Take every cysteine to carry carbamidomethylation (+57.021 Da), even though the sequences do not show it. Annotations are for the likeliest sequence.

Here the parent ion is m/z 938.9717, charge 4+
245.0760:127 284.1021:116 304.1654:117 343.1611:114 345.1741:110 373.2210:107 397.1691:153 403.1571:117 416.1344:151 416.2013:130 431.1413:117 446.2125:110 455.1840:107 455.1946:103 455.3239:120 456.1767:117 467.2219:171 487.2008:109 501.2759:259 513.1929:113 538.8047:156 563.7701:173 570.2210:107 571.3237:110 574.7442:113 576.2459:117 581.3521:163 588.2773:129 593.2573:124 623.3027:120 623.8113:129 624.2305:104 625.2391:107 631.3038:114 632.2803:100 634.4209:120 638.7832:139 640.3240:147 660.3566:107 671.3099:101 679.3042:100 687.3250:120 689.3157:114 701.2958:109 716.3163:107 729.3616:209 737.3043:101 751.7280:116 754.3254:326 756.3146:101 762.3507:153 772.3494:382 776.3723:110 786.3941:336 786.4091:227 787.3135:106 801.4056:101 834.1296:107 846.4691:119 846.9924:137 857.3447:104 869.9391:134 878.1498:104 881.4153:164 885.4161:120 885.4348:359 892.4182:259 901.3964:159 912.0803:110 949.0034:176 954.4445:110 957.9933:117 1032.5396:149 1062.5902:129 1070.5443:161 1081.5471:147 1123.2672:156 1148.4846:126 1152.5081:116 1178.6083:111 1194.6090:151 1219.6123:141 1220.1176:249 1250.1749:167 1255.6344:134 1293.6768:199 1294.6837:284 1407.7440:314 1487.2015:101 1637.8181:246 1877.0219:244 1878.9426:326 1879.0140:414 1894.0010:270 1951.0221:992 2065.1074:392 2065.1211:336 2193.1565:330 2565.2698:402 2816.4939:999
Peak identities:
y10	1081.5471
y11	1194.6090
y12	1293.6768
y16(2+)	846.4691
y18	1894.0010
y19	1951.0221
y20(2+)	1032.5396
y21	2193.1565
y25	2565.2698
y31(3+)	1070.5443
b8	772.3494
b9	885.4348
y8-17	892.4182
y8-18(2+)	446.2125
b5-18	455.1840
b5-17	456.1767
b8-18	754.3254
int(FGV)	304.1654
int(VGAD)	343.1611
int(DEEL)	487.2008
y12 M+1	1294.6837
Ranked matches:
- EAGNTADIIFGVGADEELGDSVSVLVIATGFSNDNKK, 90%
PTMs: none
Calculated mass: 3751.8428 Da
Precursor mass error: +4.0 ppm
Explained intensity: 29%
Bonds covered: 12 of 36
Precursor neutral mass: 3751.858 Da

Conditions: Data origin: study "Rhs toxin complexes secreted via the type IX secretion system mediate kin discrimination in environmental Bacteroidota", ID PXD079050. Material from Chryseobacterium nematophagum was analysed. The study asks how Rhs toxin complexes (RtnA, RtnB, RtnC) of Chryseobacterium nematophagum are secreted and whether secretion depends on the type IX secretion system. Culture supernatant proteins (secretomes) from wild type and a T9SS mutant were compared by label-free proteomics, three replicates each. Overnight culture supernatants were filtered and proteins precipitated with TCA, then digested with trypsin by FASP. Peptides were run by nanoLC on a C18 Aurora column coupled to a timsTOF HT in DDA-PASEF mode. The sample: material: culture supernatant (secreted proteins); time: overnight culture; extract: TCA precipitation. The digesting enzyme was trypsin. Tandem mass spectra were obtained on timsTOF HT.